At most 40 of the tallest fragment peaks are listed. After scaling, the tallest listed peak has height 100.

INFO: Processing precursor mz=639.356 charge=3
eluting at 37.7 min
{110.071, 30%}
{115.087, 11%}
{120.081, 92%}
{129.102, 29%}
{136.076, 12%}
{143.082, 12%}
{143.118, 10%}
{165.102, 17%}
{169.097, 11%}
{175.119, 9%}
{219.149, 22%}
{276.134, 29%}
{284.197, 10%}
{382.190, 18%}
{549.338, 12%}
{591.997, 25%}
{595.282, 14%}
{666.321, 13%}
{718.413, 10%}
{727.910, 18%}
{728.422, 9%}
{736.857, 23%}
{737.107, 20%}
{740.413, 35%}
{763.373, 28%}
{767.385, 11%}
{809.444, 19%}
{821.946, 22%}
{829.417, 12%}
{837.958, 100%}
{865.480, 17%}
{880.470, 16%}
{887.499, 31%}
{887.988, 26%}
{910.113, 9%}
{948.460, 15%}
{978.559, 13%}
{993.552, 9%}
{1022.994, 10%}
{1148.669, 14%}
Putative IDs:
- AAVGYELDRFLHKALGR | 90%
Mods: none
Calculated mass: 1915.0428 Da
Intensity explained: 44%
Cleavages seen: 6 of 16
Measured neutral mass: 1915.046 Da
Order not fixed by the main ion series: E6-D8, R9-G16
Assignments: y1 (175.119); y9^2 (549.338); y12^2 (727.910); y13^2 (809.444); y14^2 (837.958); y15^2 (887.499); y15^3 (591.997); b2 (143.082); a2 (115.087); immonium H (110.071); immonium F (120.081); immonium Y (136.076)
Probable co-eluting peptide: FQYPAYGLLFADKASVK (3+, m/z 640.01): b2 (276.134); y7 (718.413); y8 (865.480); y9 (978.559); y11 (1148.669)

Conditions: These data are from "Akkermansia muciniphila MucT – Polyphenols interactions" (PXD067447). Sample: Akkermansia muciniphila ATCC BAA-835. Sample details: strain: MucT (ATCC BAA-835); material: cells; medium: basal medium; treatment: vehicle control; time: 21 h. Proteins were subjected to digestion with trypsin. The fragmentation method was HCD, and the measurements were made on Orbitrap Exploris 480.